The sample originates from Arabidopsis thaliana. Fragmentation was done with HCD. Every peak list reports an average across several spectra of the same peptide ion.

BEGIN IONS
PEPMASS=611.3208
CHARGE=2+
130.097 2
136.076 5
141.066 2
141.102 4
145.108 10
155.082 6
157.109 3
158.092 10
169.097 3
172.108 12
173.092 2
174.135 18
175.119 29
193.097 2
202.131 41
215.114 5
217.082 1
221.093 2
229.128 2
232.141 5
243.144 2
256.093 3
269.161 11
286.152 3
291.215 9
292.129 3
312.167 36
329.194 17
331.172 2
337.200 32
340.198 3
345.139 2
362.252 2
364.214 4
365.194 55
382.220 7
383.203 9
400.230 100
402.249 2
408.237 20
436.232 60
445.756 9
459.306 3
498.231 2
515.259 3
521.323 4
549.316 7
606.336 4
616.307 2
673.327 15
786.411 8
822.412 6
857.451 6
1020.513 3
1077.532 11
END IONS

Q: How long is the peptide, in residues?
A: Its length is 11 residues.

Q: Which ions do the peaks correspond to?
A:
- y1, 175.119
- y2, 232.141
- y3, 329.194
- y4, 400.230
- y5, 515.259
- y6, 616.307
- y7, 673.327
- y8, 786.411
- y9, 857.451
- y10, 1020.513
- b1, 202.131
- b2, 365.194
- b3, 436.232
- b4, 549.316
- b5, 606.336
- b7, 822.412
- y1-18, 157.109
- y1-17, 158.092
- y2-17, 215.114
- y3-17, 312.167
- y4-18, 382.220
- y4-17, 383.203
- y5-17, 498.231
- a1, 174.135
- a2, 337.200
- a3, 408.237
- a4, 521.323
- int(AP-28), 141.102
- int(PG), 155.082
- int(AP), 169.097
- int(TD), 217.082
- int(GTDA), 345.139
- Imm-Y, 136.076
- cleaved tag, 145.108

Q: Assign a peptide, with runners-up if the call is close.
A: (+144.10)-GYALGTDAPGR
Conf.: 99%